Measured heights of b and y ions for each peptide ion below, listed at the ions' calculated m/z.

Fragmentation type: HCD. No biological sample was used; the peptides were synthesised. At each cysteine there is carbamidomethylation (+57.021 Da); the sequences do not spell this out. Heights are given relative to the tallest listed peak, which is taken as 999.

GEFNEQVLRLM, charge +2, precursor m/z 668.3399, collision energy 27
> 419.243  999 y3+
> 532.328  923 y4+
> 759.455  791 y6+
> 631.396  743 y5+
> 1002.540  612 y8+
> 888.497  603 y7+
> 1073.537  424 b9+
> 263.142  345 y2+
> 537.272  324 b9++
> 187.071  316 b2+
> 575.308  264 y9++
> 1149.609  242 y9+
> 577.225  195 b5+
> 804.352  148 b7+
> 334.140  140 b3+
> 150.058  116 y1+
> 917.436  110 b8+
> 448.183  104 b4+
> 1186.621  72 b10+
> 593.814  65 b10++
> 705.284  57 b6+

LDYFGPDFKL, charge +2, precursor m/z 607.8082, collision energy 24
> 676.366  999 y6+
> 986.498  707 y8+
> 823.435  655 y7+
> 392.182  463 b3+
> 229.118  462 b2+
> 1101.525  340 y9+
> 493.753  302 y8++
> 619.345  259 y5+
> 260.197  142 y2+
> 407.265  141 y3+
> 539.250  118 b4+
> 955.420  89 b8+
> 596.271  82 b5+
> 808.351  60 b7+
> 1083.515  54 b9+
> 132.102  48 y1+
> 542.261  18 b9++
> 551.266  17 y9++
> 522.292  12 y4+
> 412.221  11 y7++

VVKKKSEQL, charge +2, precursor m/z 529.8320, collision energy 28
> 430.764  999 y7++
> 860.520  855 y7+
> 464.285  490 b8++
> 480.298  399 y8++
> 199.144  373 b2+
> 732.425  299 y6+
> 604.330  191 y5+
> 260.160  109 y2+

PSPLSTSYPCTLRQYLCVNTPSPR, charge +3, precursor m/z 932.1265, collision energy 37
> 1200.575  999 y20++
> 981.488  671 y16++
> 185.092  380 b2+
> 1106.536  321 y18++
> 1305.644  304 y22++
> 1257.117  292 y21++
> 1063.020  287 y17++
> 1157.059  182 y19++
> 175.119  167 y1+
> 802.422  150 y13++
> 456.257  139 y4+
> 671.347  128 y6+
> 930.446  111 y8+
> 930.457  111 b9+
> 395.229  105 b4+
> 1206.594  89 y10+
> 1349.160  86 y23++
> 272.172  77 y2+
> 557.304  73 y5+

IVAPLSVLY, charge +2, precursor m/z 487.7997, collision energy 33
> 182.081  999 y1+
> 295.165  337 y2+
> 581.366  317 b6+
> 213.160  258 b2+
> 381.250  197 b4+
> 680.434  145 b7+
> 284.197  94 b3+
> 494.334  94 b5+

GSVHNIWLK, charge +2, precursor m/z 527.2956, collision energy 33
> 405.735  999 y6++
> 147.113  939 y1+
> 608.315  515 b6+
> 810.462  476 y6+
> 260.197  464 y2+
> 673.403  397 y5+
> 794.394  349 b7+
> 455.269  321 y7++
> 495.231  262 b5+
> 446.276  250 y3+
> 381.188  228 b4+
> 907.478  176 b8+
> 498.785  135 y8++
> 397.701  127 b7++
> 559.360  83 y4+
> 145.061  72 b2+
> 454.243  52 b8++
> 909.531  47 y7+
> 244.129  41 b3+

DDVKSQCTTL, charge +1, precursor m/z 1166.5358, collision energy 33
> 545.257  999 b5+
> 936.482  920 y8+
> 837.413  919 y7+
> 673.315  907 b6+
> 330.130  520 b3+
> 833.346  436 b7+
> 458.225  368 b4+
> 231.061  305 b2+
> 494.228  286 y4+
> 934.393  245 b8+
> 709.319  223 y6+
> 1035.441  196 b9+
> 622.286  182 y5+
> 1051.509  109 y9+